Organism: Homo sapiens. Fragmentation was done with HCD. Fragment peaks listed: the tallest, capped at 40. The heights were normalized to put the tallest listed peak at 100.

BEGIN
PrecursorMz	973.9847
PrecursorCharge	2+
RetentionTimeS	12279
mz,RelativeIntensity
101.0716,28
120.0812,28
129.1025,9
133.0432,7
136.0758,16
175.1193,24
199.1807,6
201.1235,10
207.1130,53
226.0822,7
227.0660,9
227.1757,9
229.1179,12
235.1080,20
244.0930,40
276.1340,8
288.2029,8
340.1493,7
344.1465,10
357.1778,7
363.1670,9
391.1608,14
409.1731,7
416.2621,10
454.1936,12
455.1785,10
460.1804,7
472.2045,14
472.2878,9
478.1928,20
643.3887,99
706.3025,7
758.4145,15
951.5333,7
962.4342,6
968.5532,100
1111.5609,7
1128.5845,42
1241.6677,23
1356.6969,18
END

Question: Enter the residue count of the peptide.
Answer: 17 residues long.

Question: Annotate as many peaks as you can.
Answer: 101.0716 imm. Q | 120.0812 imm. F | 133.0432 imm. C(cam) | 175.1193 y(1) | 201.1235 internal-DL-28 | 207.1130 a(2) | 229.1179 internal-DL | 235.1080 b(2) | 244.0930 internal-QD | 276.1340 internal-FQ | 288.2029 y(2) | 344.1465 internal-DLD | 357.1778 internal-QDL | 363.1670 b(3) | 391.1608 internal-FQD | 416.2621 y(3) | 460.1804 b(4)-18 | 472.2045 internal-QDLD | 478.1928 b(4) | 643.3887 y(6) | 706.3025 b(6) | 758.4145 y(7) | 951.5333 y(9)-17 | 968.5532 y(9) | 1111.5609 y(10)-17 | 1128.5845 y(10) | 1241.6677 y(11) | 1356.6969 y(12)

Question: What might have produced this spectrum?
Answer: {"SFQDLDLC(cam)PLDGGIQLR": 0.99}

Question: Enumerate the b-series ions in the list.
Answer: b2, b3, b4 and b6.

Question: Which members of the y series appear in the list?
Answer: y1, y2, y3, y6, y7, y9, y10, y11 and y12.